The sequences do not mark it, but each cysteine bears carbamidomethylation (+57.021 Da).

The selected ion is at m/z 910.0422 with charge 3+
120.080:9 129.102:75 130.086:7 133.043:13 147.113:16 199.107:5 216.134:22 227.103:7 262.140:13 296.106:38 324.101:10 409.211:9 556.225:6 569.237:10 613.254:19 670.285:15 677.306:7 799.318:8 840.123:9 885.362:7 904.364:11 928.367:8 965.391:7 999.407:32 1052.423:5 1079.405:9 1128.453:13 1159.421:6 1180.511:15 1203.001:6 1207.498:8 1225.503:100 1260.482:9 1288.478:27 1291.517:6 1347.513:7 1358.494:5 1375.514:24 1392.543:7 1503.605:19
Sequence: CYGGSRGFNCESKPEAEETCFDK
Estimated probability: 0.99
Molecular formula: C112H166N32O42S3 | Intensity explained: 93% | Backbone bonds with an ion: 15 of 22 | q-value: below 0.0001 | Organism: Homo sapiens | Specificity: one end was not made by the enzyme | Stretches of unproven order: C1-Y2, G3-F8, E15-A16
Interpreted peaks: imm F = 120.080; y1-H2O = 129.102; y1-NH3 = 130.086; a1 = 133.043; y1 = 147.113; int(PE-CO) = 199.107; int(SK) = 216.134; int(PE) = 227.103; y2 = 262.140; a2 = 296.106; b2 = 324.101; y3 = 409.211; int(PEAEE) = 556.225; y4 = 569.237; y10 2+ = 613.254; y5 = 670.285; y11 2+ = 677.306; y6 = 799.318; b8 = 885.362; precursor-NH3 3+ = 904.364; y7 = 928.367; b17 2+ = 965.391; b9 = 999.407; y9 = 1128.453; b10 = 1159.421; y21 2+ = 1203.001; y10-H2O = 1207.498; y10 = 1225.503; a11 = 1260.482; b11 = 1288.478; b22 2+ = 1291.517; a12 = 1347.513; b12-NH3 = 1358.494; b12 = 1375.514; b13 = 1503.605

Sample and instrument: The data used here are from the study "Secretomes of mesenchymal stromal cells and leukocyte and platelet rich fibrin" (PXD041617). Source species: Homo sapiens. Recorded for this sample: material: L-PRF conditioned medium; extract: conditioned medium, 3 kDa ultrafiltration. Protease: trypsin. Note that the data were acquired on LTQ Orbitrap Elite with HCD fragmentation.